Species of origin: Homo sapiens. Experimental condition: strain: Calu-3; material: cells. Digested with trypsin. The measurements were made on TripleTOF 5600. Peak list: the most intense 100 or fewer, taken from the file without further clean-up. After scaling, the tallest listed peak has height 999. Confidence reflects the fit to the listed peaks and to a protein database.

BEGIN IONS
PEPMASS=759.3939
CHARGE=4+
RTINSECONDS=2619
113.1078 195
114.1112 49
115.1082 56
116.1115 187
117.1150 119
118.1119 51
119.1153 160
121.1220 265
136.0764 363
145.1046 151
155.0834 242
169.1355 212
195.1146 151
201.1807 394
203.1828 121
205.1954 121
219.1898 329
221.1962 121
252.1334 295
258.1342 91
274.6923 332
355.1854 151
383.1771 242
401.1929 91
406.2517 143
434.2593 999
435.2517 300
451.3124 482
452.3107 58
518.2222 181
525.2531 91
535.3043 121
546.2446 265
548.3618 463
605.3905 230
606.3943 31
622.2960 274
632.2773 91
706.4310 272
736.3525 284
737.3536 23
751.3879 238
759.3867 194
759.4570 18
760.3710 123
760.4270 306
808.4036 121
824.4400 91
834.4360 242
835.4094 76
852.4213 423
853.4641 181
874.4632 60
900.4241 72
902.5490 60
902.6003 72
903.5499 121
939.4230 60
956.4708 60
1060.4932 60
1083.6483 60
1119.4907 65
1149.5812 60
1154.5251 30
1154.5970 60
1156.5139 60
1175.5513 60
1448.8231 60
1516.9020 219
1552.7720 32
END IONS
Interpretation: (itraq8)-EPGYTPPGAGNQNPPGMYPVTGPK(itraq8)
ID confidence: 0.90
PTMs: an iTRAQ 8-plex tag on the N-terminus and an iTRAQ 8-plex tag on K24; Molecular formula: C122[13C]14H208N34[15N]2O40S; Error: -0.5 ppm; Matched intensity: 49%; Taxon: Homo sapiens; Observed mass: 3033.546 Da; Stretches of unproven order: P2-Y4, P6-Y18, P19-V20
Marked peaks:
tag reporter 113.1078
tag reporter 114.1112
tag reporter 115.1082
tag reporter 116.1115
tag reporter 117.1150
tag reporter 118.1119
tag reporter 119.1153
tag reporter 121.1220
imm Y 136.0764
internal-PPG 252.1334
y2(2+) 274.6923
a1 406.2517
b1 434.2593
y1 451.3124
y2 548.3618
y3 605.3905
y3 13C 606.3943
y4 706.4310
b4 751.3879
precursor(4+) 759.3867
a5 824.4400
b5-18 834.4360
b5 852.4213
y6 902.5490